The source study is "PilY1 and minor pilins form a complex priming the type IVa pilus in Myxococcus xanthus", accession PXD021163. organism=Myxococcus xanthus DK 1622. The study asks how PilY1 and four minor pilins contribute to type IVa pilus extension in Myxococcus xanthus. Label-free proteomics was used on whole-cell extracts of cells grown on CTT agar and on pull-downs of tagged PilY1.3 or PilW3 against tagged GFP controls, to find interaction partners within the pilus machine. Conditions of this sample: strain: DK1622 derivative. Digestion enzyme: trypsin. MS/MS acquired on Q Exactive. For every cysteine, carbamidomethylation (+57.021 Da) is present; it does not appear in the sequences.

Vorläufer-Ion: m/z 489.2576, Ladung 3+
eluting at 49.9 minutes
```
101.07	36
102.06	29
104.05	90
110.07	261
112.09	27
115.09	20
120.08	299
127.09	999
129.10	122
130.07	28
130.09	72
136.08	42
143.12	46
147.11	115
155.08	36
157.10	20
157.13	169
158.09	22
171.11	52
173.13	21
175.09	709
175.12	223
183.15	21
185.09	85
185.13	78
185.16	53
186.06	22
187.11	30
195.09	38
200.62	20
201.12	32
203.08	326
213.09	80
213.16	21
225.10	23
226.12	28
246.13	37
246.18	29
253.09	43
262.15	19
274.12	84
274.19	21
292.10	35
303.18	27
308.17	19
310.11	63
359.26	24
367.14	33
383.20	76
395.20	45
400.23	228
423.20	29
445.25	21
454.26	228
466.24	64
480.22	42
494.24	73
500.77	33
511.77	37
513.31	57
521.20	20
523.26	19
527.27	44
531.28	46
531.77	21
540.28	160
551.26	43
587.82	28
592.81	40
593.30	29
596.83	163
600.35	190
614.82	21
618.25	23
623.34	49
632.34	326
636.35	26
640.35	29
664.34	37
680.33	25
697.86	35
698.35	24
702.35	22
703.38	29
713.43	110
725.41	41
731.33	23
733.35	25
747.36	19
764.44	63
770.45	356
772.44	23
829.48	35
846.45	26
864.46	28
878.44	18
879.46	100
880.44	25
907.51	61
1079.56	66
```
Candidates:
* AMALGDHGLSLPQR (prob. 99%)
Modifications: none
Formula: C62H104N20O19S
Theoretical neutral mass: 1464.7507 Da
Precursor mass error: +0.2 ppm
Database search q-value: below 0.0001
Measured neutral mass: 1464.751 Da
Peak assignments: a2 at 175.09, y7 at 770.45, b2 at 203.08, y12^2+ at 632.34, immonium H at 110.07, y8^2+ at 454.26, y3 at 400.23, y1 at 175.12, y5 at 600.35, internal-AL-CO at 157.13, y11^2+ at 596.83, y10^2+ at 540.28, y6 at 713.43, immonium M at 104.05, b3 at 274.12, internal-AL at 185.13, y3-NH3 at 383.20, y10 at 1079.56, internal-GDH at 310.11, y8 at 907.51, y4 at 513.31, internal-LG at 171.11, y12-H2O^2+ at 623.34, internal-LG-CO at 143.12, y10-H2O^2+ at 531.28, internal-HGLS at 395.20, internal-DH at 253.09, internal-HG at 195.09, y9^2+ at 511.77, a3 at 246.13, immonium Q at 101.07, y13^2+ at 697.86, internal-GDHG at 367.14, internal-LS at 201.12, internal-LGDH at 423.20, internal-PQ at 226.12, y11-H2O^2+ at 587.82, y2 at 303.18, immonium R-NH3 at 112.09, internal-DH-CO at 225.10, y1-NH3 at 158.09, y10-NH3^2+ at 531.77, internal-LS-CO at 173.13, y3^2+ at 200.62, internal-HGL at 308.17